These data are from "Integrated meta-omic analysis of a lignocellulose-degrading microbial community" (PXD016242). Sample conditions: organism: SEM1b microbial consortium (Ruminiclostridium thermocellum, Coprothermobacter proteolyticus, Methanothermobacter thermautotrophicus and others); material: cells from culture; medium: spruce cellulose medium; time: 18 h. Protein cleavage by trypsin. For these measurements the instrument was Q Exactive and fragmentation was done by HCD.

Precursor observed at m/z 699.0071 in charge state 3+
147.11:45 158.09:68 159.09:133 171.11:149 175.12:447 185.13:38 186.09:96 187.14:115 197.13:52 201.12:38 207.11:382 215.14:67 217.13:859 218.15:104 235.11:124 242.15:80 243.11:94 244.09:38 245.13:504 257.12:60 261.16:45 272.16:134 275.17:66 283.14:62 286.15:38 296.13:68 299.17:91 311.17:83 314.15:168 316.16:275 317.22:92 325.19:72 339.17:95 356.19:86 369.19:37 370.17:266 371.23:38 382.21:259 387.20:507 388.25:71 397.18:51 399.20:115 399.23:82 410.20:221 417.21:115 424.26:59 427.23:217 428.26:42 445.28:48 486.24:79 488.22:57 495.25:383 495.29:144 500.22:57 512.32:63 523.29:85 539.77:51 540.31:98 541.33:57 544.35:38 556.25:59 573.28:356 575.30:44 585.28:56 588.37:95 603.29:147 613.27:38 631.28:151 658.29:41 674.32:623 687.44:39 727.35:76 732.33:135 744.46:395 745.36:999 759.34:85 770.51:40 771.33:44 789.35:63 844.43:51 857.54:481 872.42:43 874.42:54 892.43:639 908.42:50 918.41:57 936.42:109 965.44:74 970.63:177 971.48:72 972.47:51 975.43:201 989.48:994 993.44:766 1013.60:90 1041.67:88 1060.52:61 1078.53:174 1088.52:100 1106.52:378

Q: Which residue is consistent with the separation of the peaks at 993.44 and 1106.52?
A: The observed gap, 113.08, agrees with the residue mass of leucine or isoleucine (L/I), 113.08.

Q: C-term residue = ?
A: Arginine (R)

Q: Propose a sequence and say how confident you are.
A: SFTTGHTGFGIPFATWPDR
Probability correct: 99%
Could also be: none in contention

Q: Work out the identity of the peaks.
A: {"y1-NH3": 158.09, "immonium W": 159.09, "int(GI)": 171.11, "y1": 175.12, "a2": 207.11, "int(PF-CO)": 217.13, "b2": 235.11, "int(PF)": 245.13, "int(TGH)": 296.13, "int(PFA)": 316.16, "y3-H2O": 369.19, "y3-NH3": 370.17, "y3": 387.20, "int(TTGH)": 397.18, "int(PFAT)": 417.21, "y8-H2O++": 486.24, "b10-H2O++": 488.22, "y8++": 495.25, "y4-NH3": 556.25, "y4": 573.28, "a6": 603.29, "b6-H2O": 613.27, "b6": 631.28, "y5": 674.32, "y6-H2O": 727.35, "b7": 732.33, "y6": 745.36, "b8-H2O": 771.33, "b8": 789.35, "y7-H2O": 874.42, "y7": 892.43, "b9-H2O": 918.41, "b9": 936.42, "a10": 965.44, "y8-H2O": 971.48, "b10-H2O": 975.43, "y8": 989.48, "b10": 993.44, "a11": 1078.53, "b11-H2O": 1088.52, "b11": 1106.52}

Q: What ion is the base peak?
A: Identity of m/z 745.36: y6 - the last 6 residues (ATWPDR), charge 1+.

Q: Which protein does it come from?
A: Cysteine synthase (SAMN05660923_00497, A0A1H2SPX0, Tepidimicrobium xylanilyticum), residues 282 to 300.

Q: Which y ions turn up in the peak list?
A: y1, y3, y4, y5, y6, y7 and y8.

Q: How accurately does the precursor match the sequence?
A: +1.7 ppm, based on a calculated m/z of 699.0059.